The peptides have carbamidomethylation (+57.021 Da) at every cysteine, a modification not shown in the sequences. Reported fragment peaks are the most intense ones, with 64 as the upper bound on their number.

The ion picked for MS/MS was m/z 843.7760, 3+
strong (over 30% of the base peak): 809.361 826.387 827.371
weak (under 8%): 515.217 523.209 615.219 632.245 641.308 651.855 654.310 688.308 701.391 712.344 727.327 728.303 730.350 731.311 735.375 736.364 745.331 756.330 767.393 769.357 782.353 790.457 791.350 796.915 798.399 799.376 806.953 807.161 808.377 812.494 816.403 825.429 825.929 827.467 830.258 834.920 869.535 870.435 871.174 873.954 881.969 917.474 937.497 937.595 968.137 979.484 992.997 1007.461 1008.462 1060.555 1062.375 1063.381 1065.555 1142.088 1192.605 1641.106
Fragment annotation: 654.310 -> y5, 767.393 -> y6 +I, 937.497 -> y8 +GI, 1065.555 -> y9 +Q, 870.435 -> y14^2, 790.457 -> b7, 796.915 -> b13^2, 825.429 -> b14^2 +G, 881.969 -> b15^2 +I, 825.929 -> b14^2 M+1
Hits: {"GHLLQQLPDIWYQGIIDQYTK": 0.90}
Modifications: none
Theoretical neutral mass: 2528.3064 Da
Precursor mass error: -0.1 ppm
Explained intensity: 7%
Bond coverage: 6 of 20
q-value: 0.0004

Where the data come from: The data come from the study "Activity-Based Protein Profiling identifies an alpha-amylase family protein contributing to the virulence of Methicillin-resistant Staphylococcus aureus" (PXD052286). Taxonomy: Staphylococcus aureus. Sample details: strain: USA300 JE2; material: cells; medium: tryptic soy agar with 100 mM MgCl2; time: 24 h growth; extract: streptavidin enrichment of probe-labelled proteins. The protease used was trypsin. The instrument was LTQ Orbitrap, and the fragmentation method was CID.